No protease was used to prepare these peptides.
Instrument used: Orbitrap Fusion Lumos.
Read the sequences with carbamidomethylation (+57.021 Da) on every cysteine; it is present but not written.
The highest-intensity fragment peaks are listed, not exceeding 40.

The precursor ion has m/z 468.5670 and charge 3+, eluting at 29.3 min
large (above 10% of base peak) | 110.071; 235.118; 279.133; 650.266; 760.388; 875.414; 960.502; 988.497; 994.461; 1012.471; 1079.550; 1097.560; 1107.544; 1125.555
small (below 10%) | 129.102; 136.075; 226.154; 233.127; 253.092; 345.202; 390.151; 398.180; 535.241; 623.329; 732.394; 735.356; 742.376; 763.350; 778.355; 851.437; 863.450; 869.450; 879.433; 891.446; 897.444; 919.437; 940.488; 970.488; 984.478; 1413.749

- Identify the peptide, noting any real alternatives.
  - HPKPYHHDLPY, 99%

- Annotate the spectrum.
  [(1012.471, "b8+"), (1125.555, "b9+"), (279.133, "y2+"), (1097.560, "a9+"), (110.071, "immonium H"), (994.461, "b8-H2O+"), (1107.544, "b9-H2O+"), (650.266, "int(PYHHD)"), (235.118, "b2+"), (760.388, "b6+"), (897.444, "b7+"), (253.092, "int(HD)"), (869.450, "a7+"), (763.350, "y6-H2O+"), (226.154, "int(PK)"), (623.329, "b5+"), (879.433, "b7-H2O+"), (345.202, "b3-H2O+"), (742.376, "b6-H2O+"), (136.075, "immonium Y"), (398.180, "int(PYH)"), (390.151, "int(HHD)"), (732.394, "a6+"), (535.241, "int(PYHH)"), (984.478, "a8+")]

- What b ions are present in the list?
  b2, b5, b6, b7, b8 and b9.

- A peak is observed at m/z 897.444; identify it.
  Ion b7+ is the peak at m/z 897.444: the first 7 residues (HPKPYHH), charge 1+.

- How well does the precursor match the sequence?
  With a calculated m/z of 468.5667, the error comes to +0.7 ppm.